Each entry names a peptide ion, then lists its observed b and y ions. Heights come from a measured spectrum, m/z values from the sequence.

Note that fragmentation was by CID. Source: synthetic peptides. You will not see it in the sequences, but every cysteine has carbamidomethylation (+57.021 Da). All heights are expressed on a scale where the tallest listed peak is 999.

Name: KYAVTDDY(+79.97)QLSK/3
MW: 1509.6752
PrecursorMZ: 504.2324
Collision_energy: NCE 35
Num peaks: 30
147.113 60 y1+
231.639 40 b4++
234.145 390 y2+
238.147 20 y4++
282.163 110 b5++
292.166 70 b2+
339.676 70 b6++
347.229 250 y3+
359.662 130 y5++
363.203 110 b3+
397.190 170 b7++
417.176 390 y6++
462.271 689 b4+
475.287 999 y4+
518.705 150 b8++
525.213 440 y8++
563.319 470 b5+
574.747 140 y9++
582.734 290 b9++
610.266 50 y10++
639.276 490 b10++
678.346 240 b6+
682.792 440 b11++
691.797 140 y11++
718.317 200 y5+
793.373 70 b7+
833.344 170 y6+
948.371 60 y7+
1036.402 30 b8+
1164.461 30 b9+

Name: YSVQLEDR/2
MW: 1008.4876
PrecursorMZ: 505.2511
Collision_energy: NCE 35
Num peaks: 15
175.119 109 y1+
251.103 500 b2+
290.146 343 y2+
330.669 47 y5++
350.171 62 b3+
380.203 780 y6++
419.188 734 y3+
478.230 999 b4+
532.273 780 y4+
591.314 125 b5+
660.331 874 y5+
720.356 62 b6+
759.400 562 y6+
835.383 31 b7+
846.432 78 y7+

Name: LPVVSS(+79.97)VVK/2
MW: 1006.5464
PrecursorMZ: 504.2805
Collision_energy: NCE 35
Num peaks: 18
147.113 20 y1+
211.144 110 b2+
246.181 20 y2+
300.144 10 y5++
310.213 80 b3+
345.250 130 y3+
399.212 340 y7++
409.281 90 b4+
447.738 999 y8++
496.313 220 b5+
512.248 20 y4+
599.280 140 y5+
663.311 210 b6+
698.348 190 y6+
762.380 40 b7+
797.417 290 y7+
861.448 50 b8+
894.470 70 y8+

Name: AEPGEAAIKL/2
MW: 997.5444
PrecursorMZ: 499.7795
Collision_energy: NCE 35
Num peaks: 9
201.087 70 b2+
260.197 40 y2+
399.740 999 y8++
434.232 60 b9++
484.204 30 b5+
555.241 10 b6+
739.362 90 b8+
798.472 200 y8+
867.457 20 b9+

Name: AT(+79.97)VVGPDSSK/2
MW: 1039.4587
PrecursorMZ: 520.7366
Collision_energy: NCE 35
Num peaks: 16
234.145 20 y2+
253.058 40 b2+
321.177 70 y3+
352.127 70 b3+
394.711 50 y8++
436.204 60 y4+
451.195 450 b4+
485.218 70 y9++
508.217 50 b5+
533.257 160 y5+
590.278 999 y6+
689.346 480 y7+
720.296 30 b7+
788.415 130 y8+
807.328 10 b8+
894.360 20 b9+

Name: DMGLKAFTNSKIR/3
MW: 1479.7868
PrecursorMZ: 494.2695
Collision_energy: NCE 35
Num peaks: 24
175.119 30 y1+
247.075 40 b2+
252.169 20 y4++
288.203 50 y2+
304.096 60 b3+
309.190 30 y5++
359.714 30 y6++
382.194 10 b7++
416.298 60 y3+
417.180 40 b4+
432.718 20 b8++
433.248 20 y7++
468.767 90 y8++
503.330 60 y4+
533.255 140 b10++
545.275 10 b5+
589.356 100 y10++
616.312 50 b6+
617.867 999 y11++
683.387 20 y12++
718.421 30 y6+
763.381 20 b7+
865.489 20 y7+
936.526 20 y8+

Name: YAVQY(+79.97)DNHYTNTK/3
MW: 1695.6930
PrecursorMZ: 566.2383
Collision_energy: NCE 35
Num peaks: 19
235.108 180 b2+
334.176 40 b3+
382.190 10 y6++
439.212 110 y7++
462.235 20 b4+
463.251 30 y4+
496.725 30 y8++
536.200 40 b8++
618.240 250 y9++
626.314 40 y5+
682.269 400 y10++
705.264 20 b5+
731.804 999 y11++
763.373 10 y6+
767.322 250 y12++
775.801 20 b12++
820.291 40 b6+
877.416 10 y7+
1235.473 10 y9+

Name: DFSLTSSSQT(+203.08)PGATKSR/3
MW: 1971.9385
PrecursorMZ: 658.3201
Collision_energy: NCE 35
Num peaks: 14
263.103 100 b2+
350.135 80 b3+
463.219 40 b4+
510.770 50 y8++
564.266 70 b5+
574.799 50 y9++
618.315 140 y10++
651.298 10 b6+
705.347 270 y12++
716.405 10 y7+
738.330 30 b7+
755.871 889 y13++
812.413 340 y14++
855.929 999 y15++